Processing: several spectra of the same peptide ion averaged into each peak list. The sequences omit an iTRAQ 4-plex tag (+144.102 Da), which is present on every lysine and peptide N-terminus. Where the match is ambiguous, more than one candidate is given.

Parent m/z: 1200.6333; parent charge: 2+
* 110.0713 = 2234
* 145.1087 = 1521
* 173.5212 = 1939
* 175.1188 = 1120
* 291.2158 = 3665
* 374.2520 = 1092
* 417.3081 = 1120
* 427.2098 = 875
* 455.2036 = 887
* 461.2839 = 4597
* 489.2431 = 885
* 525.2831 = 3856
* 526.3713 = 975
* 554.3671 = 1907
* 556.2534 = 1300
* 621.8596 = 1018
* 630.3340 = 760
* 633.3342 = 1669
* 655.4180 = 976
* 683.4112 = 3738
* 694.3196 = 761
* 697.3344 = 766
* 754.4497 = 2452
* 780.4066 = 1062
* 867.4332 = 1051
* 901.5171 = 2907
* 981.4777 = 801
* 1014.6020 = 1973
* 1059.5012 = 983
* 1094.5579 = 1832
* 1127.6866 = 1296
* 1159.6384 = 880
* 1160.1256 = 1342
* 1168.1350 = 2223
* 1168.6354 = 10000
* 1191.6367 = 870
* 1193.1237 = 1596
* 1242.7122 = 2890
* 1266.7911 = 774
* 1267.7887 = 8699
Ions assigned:
- y1 +K, 291.22
- y3 +SM(+15.99), 525.28
- y5 +GD, 697.33
- b1 +K, 417.31
- b2 +H, 554.37
- b3 +E, 683.41
- b4 +A, 754.45
- b5 +F, 901.52
- b6 +L, 1014.60
- b7 +L, 1127.69
- b8 +D, 1242.71
- b8++, 621.86
- y2-CH4SO, 374.25
- y3-CH4SO, 461.28
- y5-CH4SO, 633.33
- y6-CH4SO, 780.41
- y7-CH4SO, 867.43
- y8-CH4SO, 981.48
- y9-CH4SO, 1094.56
- a2, 526.37
- a3, 655.42
- prec-CH4SO++, 1168.64
- prec-H2O++, 1191.64
- immonium H, 110.07
- cleaved tag, 145.11
Top candidate: KHEAFLLDLNSFGDSM(+15.99)K
How sure: near certain
Close rivals: nothing close
Mods: oxidation on M16; Formula: C99[13C]9H170N25[15N]3O31S; Calculated mass: 2399.2521 Da; Explained intensity: 69%; Bonds covered: 11 of 16; Residues whose order the peaks leave open: L9-F12, G13-D14, S15-M16

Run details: Sample source (organism): Plasmodium falciparum. Acquired with HCD fragmentation.